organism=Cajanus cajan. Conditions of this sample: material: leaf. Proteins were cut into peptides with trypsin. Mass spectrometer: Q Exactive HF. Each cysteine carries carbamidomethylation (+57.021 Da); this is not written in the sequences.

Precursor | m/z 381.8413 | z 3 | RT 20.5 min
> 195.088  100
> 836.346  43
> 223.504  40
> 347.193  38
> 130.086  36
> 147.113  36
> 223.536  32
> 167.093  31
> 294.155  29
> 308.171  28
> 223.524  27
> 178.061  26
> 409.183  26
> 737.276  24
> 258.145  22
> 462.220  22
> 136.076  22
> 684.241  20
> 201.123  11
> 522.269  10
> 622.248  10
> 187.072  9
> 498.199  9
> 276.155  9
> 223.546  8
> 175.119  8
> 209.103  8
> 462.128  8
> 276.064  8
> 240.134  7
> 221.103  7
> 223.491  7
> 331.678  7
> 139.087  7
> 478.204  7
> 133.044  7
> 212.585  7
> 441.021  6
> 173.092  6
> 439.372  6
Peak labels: 836.346 (y7+), 347.193 (y3+), 130.086 (y1-NH3+), 147.113 (y1+), 294.155 (int(GHV)), 308.171 (b3+), 409.183 (int(GHVD)), 737.276 (y6+), 258.145 (y2-H2O+), 462.220 (y4+), 522.269 (b5+), 622.248 (y5+), 276.155 (y2+), 462.128 (int(DCDA)), 478.204 (y8-H2O++), 133.044 (imm. C(cam))
Candidate peptides:
#1 LGHVDCDAEK, secure, 99%
Monoisotopic mass: 1142.5026 Da
Intensity explained: 46%
Protein: protein disulfide-isomerase (KK1_005758, A0A151U1I5)
Protein's organism: Cajanus cajan
Residues whose order the peaks leave open: L1-H3